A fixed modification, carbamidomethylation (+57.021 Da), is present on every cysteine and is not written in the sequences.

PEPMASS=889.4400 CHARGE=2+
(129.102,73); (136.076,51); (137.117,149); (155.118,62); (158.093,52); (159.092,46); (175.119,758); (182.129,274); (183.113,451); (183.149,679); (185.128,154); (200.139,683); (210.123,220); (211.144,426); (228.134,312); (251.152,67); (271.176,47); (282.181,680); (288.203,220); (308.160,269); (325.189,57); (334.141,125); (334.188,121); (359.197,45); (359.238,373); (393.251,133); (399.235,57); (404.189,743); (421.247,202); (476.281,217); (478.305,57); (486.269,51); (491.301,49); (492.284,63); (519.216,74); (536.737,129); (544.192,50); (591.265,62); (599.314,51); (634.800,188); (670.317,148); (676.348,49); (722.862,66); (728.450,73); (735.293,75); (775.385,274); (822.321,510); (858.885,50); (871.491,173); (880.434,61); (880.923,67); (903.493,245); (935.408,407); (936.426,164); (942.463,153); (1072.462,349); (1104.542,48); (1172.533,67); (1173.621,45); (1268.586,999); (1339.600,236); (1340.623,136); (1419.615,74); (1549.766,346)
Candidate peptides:
1. QVPIAPVHLSSEDGGDR isolated at M+1 (90%)
Protein match: Myosin phosphatase Rho-interacting protein (MPRIP, Q6WCQ1)
Protein positions: 653-669
Protein's organism: Homo sapiens
Stretches of unproven order: Q1-V2, P6-V7, S11-E12, G14-D16
Fragment assignments: y1-NH3 = 158.093 | y1 = 175.119 | int PI-CO = 183.149 | int IA = 185.128 | a2 = 200.139 | b2-H2O = 210.123 | int PI = 211.144 | b2 = 228.134 | int HL = 251.152 | int PIA = 282.181 | b3-NH3 = 308.160 | b3 = 325.189 | int PVH = 334.188 | y4 = 404.189 | b4-NH3 = 421.247 | int PIAPV = 478.305 | b5-H2O = 491.301 | b5-NH3 = 492.284 | y5 = 519.216 | y10(2+) = 536.737 | y12(2+) = 634.800 | y13(2+) = 670.317 | y7 = 735.293 | y15(2+) = 775.385 | y8 = 822.321 | precursor-NH3(2+) = 880.434 | y9 = 935.408 | y10 = 1072.462 | y12 = 1268.586 | y15 = 1549.766

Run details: Organism of origin: Homo sapiens. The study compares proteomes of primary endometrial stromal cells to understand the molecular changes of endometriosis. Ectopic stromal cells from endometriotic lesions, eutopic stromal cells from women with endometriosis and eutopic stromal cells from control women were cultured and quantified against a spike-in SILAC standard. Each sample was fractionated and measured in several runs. Recorded for this sample: material: eutopic endometrial stromal cells; method: SILAC spike-in standard, Q Exactive LC-MS/MS. Proteolysis: trypsin. Ion dissociation was performed by HCD.